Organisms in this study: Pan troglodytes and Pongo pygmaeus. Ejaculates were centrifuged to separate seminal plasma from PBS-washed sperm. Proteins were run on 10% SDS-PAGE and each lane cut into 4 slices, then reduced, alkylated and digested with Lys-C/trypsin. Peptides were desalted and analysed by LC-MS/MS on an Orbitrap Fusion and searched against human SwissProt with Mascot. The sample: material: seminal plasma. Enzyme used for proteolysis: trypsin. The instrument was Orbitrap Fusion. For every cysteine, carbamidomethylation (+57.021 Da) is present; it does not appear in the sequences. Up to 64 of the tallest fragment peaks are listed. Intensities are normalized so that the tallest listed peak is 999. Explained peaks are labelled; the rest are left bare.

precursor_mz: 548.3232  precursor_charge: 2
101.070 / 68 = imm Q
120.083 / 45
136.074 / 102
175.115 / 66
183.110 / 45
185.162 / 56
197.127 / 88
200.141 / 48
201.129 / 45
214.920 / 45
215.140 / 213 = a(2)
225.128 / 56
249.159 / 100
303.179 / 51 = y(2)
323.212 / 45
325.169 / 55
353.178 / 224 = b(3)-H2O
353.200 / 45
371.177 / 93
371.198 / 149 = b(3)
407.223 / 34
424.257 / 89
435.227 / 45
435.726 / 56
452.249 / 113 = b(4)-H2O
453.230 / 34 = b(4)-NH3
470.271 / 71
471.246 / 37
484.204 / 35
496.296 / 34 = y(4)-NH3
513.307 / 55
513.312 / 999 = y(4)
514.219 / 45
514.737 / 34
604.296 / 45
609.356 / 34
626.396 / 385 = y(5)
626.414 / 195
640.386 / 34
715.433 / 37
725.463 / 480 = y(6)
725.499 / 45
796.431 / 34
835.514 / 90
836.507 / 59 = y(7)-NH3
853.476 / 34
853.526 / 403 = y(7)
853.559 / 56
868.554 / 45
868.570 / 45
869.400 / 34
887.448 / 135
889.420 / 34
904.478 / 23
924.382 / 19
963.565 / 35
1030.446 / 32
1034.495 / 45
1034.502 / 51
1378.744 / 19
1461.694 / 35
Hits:
1. EIQVIPLQR: probable
Modifications: none
Molecular formula: C49H86N14O14
Precursor mass error: -11.8 ppm
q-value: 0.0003